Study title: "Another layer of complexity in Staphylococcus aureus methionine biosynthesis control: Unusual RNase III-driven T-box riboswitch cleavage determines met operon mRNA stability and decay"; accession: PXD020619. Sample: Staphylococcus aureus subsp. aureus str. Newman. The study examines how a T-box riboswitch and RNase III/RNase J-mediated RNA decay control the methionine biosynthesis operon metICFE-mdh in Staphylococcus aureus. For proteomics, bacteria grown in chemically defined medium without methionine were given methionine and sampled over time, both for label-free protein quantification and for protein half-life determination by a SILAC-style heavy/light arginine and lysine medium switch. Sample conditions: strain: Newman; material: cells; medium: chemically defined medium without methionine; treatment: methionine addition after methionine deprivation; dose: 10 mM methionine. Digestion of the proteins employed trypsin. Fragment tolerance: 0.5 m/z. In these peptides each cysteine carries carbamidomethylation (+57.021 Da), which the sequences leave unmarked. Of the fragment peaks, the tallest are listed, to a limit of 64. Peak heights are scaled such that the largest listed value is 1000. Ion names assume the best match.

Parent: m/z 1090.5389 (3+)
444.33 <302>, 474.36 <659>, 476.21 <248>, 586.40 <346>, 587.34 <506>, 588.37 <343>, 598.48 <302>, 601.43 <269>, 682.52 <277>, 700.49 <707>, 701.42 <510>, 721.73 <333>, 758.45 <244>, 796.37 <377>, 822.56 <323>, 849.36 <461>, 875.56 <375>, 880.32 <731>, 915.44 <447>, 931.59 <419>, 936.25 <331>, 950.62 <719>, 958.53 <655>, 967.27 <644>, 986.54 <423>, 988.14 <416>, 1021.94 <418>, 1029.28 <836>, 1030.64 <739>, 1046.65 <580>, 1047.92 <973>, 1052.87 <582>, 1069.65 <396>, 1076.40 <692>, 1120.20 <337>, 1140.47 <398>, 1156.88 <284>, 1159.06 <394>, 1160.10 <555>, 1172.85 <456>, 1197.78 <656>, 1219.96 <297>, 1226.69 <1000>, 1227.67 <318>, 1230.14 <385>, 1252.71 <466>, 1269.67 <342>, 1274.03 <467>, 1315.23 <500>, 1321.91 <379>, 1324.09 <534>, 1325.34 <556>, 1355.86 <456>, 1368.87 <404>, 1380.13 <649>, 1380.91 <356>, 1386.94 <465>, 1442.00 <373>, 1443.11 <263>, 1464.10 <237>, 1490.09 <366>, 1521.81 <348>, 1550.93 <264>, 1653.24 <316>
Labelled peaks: 474.36 y3, 587.34 y4, 682.52 y5-H2O, 700.49 y5, 915.44 b17²⁺, 958.53 b18²⁺, 1030.64 y18²⁺, 1226.69 y10, 1227.67 y10 M+1
Sequences that fit:
#1 GLSATIEEFVYAAEYIASQGNQNIILCER(+10) 0.80
#2 something else 0.20